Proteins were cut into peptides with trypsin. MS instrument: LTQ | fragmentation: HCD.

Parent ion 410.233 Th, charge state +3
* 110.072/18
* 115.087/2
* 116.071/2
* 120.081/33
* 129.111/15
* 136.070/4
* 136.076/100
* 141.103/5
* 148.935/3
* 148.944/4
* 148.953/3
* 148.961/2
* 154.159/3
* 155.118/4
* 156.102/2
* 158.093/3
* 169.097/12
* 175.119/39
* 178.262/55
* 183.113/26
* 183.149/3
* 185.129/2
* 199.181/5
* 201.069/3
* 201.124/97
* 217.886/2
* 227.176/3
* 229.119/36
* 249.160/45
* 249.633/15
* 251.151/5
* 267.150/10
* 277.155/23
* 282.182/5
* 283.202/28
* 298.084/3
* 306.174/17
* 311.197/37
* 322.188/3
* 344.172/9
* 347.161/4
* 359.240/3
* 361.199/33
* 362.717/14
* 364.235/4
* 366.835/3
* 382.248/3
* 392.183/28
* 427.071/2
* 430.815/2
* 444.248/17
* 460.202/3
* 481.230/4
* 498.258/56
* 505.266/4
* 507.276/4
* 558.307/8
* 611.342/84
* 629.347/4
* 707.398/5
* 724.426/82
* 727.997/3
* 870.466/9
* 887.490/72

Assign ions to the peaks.
175.119: y1 | 361.199: y2 | 498.258: y3 | 249.633: y3++ | 611.342: y4 | 306.174: y4++ | 724.426: y5 | 362.717: y5++ | 887.490: y6 | 444.248: y6++ | 558.307: y8++ | 229.119: b2 | 505.266: b4 | 158.093: y1-NH3 | 344.172: y2-NH3 | 481.230: y3-NH3 | 707.398: y5-NH3 | 870.466: y6-NH3 | 201.124: a2 | 199.181: LL-CO internal | 227.176: LL internal | 249.160: LY-CO internal | 251.151: LH internal | 277.155: LY internal | 364.235: LLH internal | 392.183: DLY internal | 110.072: imm(H) | 136.076: imm(Y)

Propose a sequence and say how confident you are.
1. IDLYLLHWR [0.99]

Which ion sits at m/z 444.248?
The annotation at m/z 444.248 is y6++, which stands for the last 6 residues (YLLHWR), charge 2+.